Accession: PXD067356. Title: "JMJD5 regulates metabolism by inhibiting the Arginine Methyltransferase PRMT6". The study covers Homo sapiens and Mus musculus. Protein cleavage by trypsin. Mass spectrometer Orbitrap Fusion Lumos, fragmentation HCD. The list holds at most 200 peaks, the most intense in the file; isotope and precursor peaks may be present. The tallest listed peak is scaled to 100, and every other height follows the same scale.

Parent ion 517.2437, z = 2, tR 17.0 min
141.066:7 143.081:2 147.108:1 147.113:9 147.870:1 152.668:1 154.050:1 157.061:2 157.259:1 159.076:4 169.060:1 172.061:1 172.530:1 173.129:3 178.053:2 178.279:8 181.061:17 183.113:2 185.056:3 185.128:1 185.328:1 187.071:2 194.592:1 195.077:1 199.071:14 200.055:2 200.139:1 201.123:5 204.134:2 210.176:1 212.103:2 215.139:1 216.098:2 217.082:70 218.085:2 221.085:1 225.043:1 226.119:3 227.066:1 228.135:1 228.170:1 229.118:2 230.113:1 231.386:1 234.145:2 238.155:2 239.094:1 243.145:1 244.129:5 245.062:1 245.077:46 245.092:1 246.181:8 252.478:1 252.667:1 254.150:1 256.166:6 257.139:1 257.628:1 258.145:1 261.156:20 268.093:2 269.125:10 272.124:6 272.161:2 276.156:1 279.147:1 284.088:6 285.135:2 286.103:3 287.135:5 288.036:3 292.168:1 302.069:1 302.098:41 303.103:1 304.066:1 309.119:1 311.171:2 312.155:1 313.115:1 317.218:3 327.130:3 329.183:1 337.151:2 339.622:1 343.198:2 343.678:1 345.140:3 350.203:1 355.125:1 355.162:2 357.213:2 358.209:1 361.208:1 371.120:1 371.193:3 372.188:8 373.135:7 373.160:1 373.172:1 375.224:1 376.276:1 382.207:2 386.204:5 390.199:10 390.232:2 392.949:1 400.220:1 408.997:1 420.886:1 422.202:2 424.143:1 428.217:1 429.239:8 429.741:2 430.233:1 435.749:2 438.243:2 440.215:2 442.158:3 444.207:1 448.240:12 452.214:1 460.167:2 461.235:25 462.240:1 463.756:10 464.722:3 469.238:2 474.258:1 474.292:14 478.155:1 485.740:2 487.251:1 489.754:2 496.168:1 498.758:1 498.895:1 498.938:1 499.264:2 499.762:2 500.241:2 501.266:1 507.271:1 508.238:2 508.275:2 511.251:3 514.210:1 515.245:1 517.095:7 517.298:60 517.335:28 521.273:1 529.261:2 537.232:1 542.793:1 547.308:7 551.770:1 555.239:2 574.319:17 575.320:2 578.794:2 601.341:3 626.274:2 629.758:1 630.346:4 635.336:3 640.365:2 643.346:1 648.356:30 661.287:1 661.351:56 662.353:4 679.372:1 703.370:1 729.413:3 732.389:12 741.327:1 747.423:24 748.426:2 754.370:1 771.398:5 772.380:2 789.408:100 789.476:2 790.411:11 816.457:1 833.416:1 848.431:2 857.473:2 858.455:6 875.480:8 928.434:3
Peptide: DEGASLAENK
Probability correct: 99%
Elemental formula: C41H68N12O19
Monoisotopic mass: 1032.4724 Da
Precursor mass error: +0.5 ppm
Bonds covered: 8 of 9
Source protein: Tetratricopeptide repeat protein 33 (TTC33, Q6PID6)
Position in protein: 64-73
Residues whose order the peaks leave open: D1-E2
Annotated peaks: [(789.408, "y8"), (217.082, "a2"), (661.351, "y6"), (245.077, "b2"), (302.098, "b3"), (461.235, "y4"), (261.156, "y2"), (574.319, "y5"), (732.389, "y7"), (790.411, "y8 13C"), (390.199, "y3"), (147.113, "y1"), (372.188, "y3-18"), (373.135, "b4"), (141.066, "int. AS-18"), (284.088, "b3-18"), (771.398, "y8-18"), (386.204, "y8-18^2"), (244.129, "y2-17"), (201.123, "int. SL"), (159.076, "int. AS"), (662.353, "y6 13C"), (345.140, "a4"), (173.129, "int. SL-28"), (442.158, "b5-18"), (183.113, "int. SL-18"), (508.238, "precursor-18^2"), (555.239, "b6-18"), (772.380, "y8-17"), (575.320, "y5 13C"), (272.161, "int. ASL"), (343.198, "int. ASLA"), (216.098, "int. GAS"), (187.071, "int. EG"), (626.274, "b7-18"), (460.167, "b5"), (218.085, "a2 13C"), (373.172, "y3-17"), (444.207, "y4-17"), (254.150, "int. ASL-18"), (329.183, "int. GASL"), (303.103, "b3 13C"), (462.240, "y4 13C"), (227.066, "b2-18"), (169.060, "int. EG-18"), (355.125, "b4-18"), (243.145, "y2-18"), (428.217, "int. LAEN"), (643.346, "y6-18"), (185.128, "int. LA"), (279.147, "y5-17^2")]